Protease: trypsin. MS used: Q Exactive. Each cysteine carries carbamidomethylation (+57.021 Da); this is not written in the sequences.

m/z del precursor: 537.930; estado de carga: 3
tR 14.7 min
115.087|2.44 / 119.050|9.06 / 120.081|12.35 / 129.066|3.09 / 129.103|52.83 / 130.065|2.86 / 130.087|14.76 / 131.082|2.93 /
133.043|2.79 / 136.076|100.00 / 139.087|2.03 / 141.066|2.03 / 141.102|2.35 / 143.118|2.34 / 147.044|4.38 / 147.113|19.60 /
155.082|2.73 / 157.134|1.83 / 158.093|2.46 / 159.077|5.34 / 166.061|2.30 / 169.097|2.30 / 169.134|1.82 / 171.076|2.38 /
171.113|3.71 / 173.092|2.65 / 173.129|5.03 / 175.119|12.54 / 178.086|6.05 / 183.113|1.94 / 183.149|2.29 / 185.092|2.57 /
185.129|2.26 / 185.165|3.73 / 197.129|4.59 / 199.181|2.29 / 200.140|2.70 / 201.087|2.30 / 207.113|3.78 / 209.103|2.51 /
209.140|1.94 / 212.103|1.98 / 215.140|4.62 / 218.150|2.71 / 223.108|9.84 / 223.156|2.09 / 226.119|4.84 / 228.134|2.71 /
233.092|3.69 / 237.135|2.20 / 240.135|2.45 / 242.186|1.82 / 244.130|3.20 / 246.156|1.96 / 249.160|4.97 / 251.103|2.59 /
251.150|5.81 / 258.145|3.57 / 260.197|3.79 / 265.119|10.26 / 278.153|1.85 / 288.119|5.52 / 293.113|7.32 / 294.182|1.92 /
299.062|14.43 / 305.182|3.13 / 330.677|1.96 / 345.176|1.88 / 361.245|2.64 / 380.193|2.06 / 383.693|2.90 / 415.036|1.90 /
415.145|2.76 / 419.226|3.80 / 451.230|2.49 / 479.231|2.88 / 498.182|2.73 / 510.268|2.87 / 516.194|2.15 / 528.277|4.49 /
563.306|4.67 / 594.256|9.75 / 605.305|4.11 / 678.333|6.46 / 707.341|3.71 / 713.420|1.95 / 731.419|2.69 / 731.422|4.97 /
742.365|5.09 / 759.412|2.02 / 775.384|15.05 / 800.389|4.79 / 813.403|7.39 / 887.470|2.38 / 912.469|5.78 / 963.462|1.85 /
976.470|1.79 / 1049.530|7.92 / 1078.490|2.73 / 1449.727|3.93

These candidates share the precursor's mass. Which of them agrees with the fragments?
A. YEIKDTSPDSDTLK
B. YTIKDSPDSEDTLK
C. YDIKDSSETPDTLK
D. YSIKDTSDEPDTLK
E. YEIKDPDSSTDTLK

A, that is, YEIKDTSPDSDTLK. The matched b and y ions number 9 for A, 5 for B, 3 for C, 4 for D and 6 for E.

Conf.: 99%
Peak labels: {"y1 +K": 147.113, "y2 +L": 260.197, "y3 +T": 361.245, "y5 +SD": 563.306, "y6 +D": 678.333, "y7 +P": 775.384, "y9 +TS": 963.462, "y10 +D": 1078.490, "b2 +YE": 293.113, "y1-H2O": 129.103, "y1-NH3": 130.087, "y2-H2O": 242.186, "a2": 265.119, "int. KDT": 345.176, "int. PDSD": 415.145, "int. PDSDT": 516.194, "imm Y": 136.076}